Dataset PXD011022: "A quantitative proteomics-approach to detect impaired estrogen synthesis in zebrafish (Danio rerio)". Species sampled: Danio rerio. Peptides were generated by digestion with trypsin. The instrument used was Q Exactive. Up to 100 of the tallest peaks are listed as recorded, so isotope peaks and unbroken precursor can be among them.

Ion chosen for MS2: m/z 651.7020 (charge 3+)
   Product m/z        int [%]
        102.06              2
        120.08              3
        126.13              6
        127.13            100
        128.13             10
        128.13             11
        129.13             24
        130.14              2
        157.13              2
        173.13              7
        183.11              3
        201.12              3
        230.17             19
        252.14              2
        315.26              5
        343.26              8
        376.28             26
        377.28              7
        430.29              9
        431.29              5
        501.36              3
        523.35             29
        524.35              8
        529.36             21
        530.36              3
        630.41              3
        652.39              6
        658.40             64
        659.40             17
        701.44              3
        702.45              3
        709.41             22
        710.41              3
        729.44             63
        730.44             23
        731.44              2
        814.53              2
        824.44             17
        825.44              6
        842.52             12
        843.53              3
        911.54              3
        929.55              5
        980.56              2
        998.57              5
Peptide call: [TMT6plex]-LSVEALSSLDGEFK[TMT6plex] [99%]
Precursor mass error: -1.6 ppm
Matched intensity: 98%
Bonds covered: 11 of 13
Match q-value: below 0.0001
Protein match: creatine kinase (ckma, A2BHA3)
Precursor neutral mass: 1952.084 Da
Explained peaks: [(102.06, "imm. E"), (120.08, "imm. F"), (126.13, "reporter ion"), (127.13, "reporter ion"), (128.13, "reporter ion"), (128.13, "reporter ion"), (129.13, "reporter ion"), (130.14, "reporter ion"), (173.13, "internal LS-CO"), (183.11, "internal LS-H2O"), (201.12, "internal LS"), (230.17, "cleaved tag"), (315.26, "a1"), (343.26, "b1"), (376.28, "y1"), (377.28, "y1 M+1"), (430.29, "b2"), (431.29, "b2 M+1"), (501.36, "a3"), (523.35, "y2"), (524.35, "y2 M+1"), (529.36, "b3"), (530.36, "b3 M+1"), (630.41, "a4"), (658.40, "b4"), (659.40, "b4 M+1"), (701.44, "a5"), (709.41, "y4"), (710.41, "y4 M+1"), (729.44, "b5"), (730.44, "b5 M+1"), (731.44, "b5 M+2"), (814.53, "a6"), (824.44, "y5"), (825.44, "y5 M+1"), (842.52, "b6"), (843.53, "b6 M+1"), (911.54, "b7-H2O"), (929.55, "b7"), (998.57, "b8-H2O")]